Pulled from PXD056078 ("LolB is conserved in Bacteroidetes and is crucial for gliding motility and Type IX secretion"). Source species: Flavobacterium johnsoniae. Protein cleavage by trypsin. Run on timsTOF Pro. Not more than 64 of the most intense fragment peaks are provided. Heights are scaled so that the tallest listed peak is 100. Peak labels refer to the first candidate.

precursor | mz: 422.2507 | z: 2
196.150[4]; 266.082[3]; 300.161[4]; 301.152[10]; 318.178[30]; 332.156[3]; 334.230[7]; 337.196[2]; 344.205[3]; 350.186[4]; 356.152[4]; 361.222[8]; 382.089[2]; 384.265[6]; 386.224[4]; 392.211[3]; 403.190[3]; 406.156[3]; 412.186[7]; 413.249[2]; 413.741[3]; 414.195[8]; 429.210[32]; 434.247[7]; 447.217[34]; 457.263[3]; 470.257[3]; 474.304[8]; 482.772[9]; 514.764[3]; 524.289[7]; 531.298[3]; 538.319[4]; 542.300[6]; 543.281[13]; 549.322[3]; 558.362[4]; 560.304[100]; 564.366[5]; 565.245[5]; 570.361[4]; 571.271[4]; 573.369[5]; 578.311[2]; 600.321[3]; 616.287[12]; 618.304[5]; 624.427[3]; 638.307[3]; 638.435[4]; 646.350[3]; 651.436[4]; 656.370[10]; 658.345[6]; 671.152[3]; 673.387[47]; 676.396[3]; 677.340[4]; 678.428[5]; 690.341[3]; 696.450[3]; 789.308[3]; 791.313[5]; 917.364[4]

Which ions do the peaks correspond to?
y3: 318.178
y4: 447.217
y5: 560.304
y6: 673.387
y6 2+: 337.196
y3-NH3: 301.152
y4-H2O: 429.210
y5-H2O: 542.300
y5-NH3: 543.281
y6-NH3: 656.370
p-H2O 2+: 413.249
p-NH3 2+: 413.741
int. IENG: 414.195
int. IIEN: 470.257

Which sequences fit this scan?
1. GLIIENGK (0.98)

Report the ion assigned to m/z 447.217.
For m/z 447.217, the assignment is y4: the last 4 residues (ENGK), charge 1+.